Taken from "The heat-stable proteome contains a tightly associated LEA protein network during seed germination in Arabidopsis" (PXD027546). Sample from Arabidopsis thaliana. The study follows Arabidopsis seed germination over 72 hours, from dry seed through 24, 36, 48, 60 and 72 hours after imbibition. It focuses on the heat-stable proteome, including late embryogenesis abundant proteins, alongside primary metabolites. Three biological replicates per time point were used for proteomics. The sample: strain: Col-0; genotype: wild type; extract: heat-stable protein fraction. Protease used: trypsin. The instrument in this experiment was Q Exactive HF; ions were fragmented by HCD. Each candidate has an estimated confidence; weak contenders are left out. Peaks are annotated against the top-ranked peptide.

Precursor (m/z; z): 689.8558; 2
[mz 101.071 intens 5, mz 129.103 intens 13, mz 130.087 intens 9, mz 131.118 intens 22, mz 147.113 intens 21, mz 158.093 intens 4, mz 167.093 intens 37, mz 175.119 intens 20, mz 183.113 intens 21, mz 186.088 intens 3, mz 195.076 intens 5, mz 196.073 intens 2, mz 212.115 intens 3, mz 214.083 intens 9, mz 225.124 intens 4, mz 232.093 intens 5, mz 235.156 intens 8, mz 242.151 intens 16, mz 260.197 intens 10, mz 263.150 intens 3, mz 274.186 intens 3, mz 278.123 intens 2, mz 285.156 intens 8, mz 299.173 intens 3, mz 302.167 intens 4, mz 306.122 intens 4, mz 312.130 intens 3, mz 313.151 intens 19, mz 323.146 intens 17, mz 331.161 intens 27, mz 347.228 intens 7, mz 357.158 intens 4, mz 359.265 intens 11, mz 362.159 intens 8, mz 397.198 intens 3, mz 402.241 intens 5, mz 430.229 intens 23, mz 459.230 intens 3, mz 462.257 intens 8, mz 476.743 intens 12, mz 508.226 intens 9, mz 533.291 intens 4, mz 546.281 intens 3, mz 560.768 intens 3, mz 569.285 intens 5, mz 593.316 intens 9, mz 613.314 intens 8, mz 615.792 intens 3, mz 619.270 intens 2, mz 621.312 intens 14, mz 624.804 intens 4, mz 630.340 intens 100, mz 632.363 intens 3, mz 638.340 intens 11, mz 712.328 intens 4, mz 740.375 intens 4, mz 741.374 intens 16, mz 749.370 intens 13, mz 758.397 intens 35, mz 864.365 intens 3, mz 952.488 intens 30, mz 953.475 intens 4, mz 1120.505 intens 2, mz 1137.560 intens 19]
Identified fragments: 101.071 [immonium Q], 158.093 [y1-NH3], 175.119 [y1], 186.088 [int. QG], 225.124 [b2-NH3], 242.151 [b2], 274.186 [y2], 299.173 [b3], 323.146 [int. QH[+57.0215]], 357.158 [int. QPM], 476.743 [y7++], 508.226 [int. QGQH[+57.0215]], 533.291 [y4], 560.768 [y9-NH3++], 569.285 [y9++], 593.316 [a5], 613.314 [y5-NH3], 621.312 [b5], 624.804 [y10-NH3++], 630.340 [y5], 741.374 [y6-NH3], 749.370 [b6], 758.397 [y6], 952.488 [y7], 1137.560 [y9]
Leading candidate: LQGQH[+57.0215]QPMQVR 90%
Modifications: carbamidomethylation on H5
Calculated monoisotopic mass: 1377.6936 Da
Mass error: +2.5 ppm
Matched intensity: 51%
Cleavages seen: 8 of 10
Observed mass: 1377.697 Da